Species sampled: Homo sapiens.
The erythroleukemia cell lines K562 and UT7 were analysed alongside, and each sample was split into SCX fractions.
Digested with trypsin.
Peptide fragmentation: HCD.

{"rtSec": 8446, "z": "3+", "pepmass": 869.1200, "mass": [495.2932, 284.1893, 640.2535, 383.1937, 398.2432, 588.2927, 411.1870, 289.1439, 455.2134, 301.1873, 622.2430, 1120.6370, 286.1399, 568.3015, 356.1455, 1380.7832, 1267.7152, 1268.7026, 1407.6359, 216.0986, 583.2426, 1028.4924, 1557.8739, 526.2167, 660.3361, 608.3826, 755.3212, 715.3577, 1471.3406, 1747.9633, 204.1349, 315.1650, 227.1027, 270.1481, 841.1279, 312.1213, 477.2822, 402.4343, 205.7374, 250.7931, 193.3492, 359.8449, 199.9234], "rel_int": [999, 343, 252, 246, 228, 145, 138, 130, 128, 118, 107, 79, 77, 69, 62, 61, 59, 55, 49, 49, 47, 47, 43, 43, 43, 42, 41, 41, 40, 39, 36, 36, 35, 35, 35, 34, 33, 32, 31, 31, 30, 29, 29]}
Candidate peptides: {"Q(+0.98)EGLDGGLPEEVLFGNLDLLPPPGK": "moderate, 65%", "QEGLDGGLPEEVLFGNLDLLPPPGK at M+1": "very weak, 25%"}
Deamidation and a 13C precursor both add about 1 Da.
Taxon: Homo sapiens
Fragment ions, assuming the first:
495.2932 y5
640.2535 b7-H2O
398.2432 y4
411.1870 b4-H2O
455.2134 internal PEEV
301.1873 y3
1120.6370 y11
286.1399 internal GLD
568.3015 internal PEEVL
356.1455 internal PEE
1380.7832 y13
1267.7152 y12
583.2426 b6-H2O
526.2167 b5-H2O
608.3826 y6
204.1349 y2
227.1027 internal PE